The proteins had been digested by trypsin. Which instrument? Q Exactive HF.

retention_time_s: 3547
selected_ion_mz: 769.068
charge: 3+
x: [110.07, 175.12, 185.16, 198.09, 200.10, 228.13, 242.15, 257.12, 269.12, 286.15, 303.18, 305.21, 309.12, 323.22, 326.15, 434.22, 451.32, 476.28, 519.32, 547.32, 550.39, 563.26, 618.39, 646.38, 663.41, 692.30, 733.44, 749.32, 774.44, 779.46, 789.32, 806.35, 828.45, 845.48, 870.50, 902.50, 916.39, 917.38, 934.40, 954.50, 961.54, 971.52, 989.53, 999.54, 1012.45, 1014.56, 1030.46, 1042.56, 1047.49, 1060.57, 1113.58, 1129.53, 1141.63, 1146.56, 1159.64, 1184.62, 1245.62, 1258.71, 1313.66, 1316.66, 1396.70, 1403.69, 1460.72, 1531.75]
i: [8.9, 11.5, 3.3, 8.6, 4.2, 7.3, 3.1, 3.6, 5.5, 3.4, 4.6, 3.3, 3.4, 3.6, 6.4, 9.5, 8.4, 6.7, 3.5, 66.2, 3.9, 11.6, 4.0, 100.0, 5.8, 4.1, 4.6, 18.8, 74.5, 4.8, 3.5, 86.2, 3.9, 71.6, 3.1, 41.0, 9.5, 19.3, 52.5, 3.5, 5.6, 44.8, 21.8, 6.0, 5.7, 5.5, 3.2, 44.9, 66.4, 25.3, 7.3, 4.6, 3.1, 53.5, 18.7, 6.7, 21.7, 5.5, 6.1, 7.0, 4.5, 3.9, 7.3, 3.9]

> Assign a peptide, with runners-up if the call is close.
(tmtpro)-NGAVQAGSAVVLQGGEEMQR (secure, 99%)

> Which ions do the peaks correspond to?
y1 175.12
QA internal 200.10
VQ internal 228.13
LQ internal 242.15
QAG internal 257.12
y2-NH3 286.15
y2 303.18
whole tag 305.21
y3 434.22
b2 476.28
a3 519.32
b3 547.32
y4 563.26
a4 618.39
b4 646.38
y5 692.30
y6 749.32
b5 774.44
y7-NH3 789.32
y7 806.35
b6-NH3 828.45
b6 845.48
b7 902.50
y8-H2O 916.39
y8-NH3 917.38
y8 934.40
a8 961.54
b8-H2O 971.52
b8 989.53
y9-NH3 1030.46
b9-H2O 1042.56
y9 1047.49
b9 1060.57
y10-NH3 1129.53
b10-H2O 1141.63
y10 1146.56
b10 1159.64
y11 1245.62
b11 1258.71
y12 1316.66
y13 1403.69
y14 1460.72
y15 1531.75
Likely co-fragmented peptide: (tmtpro)-DLLSHENAETLNDVK(tmtpro), charge 3, m/z 769.42; its peaks: y1 451.32, y2 550.39, b4 733.44, y4 779.46, b5 870.50, b6 999.54, b7 1113.58, b8 1184.62, b9 1313.66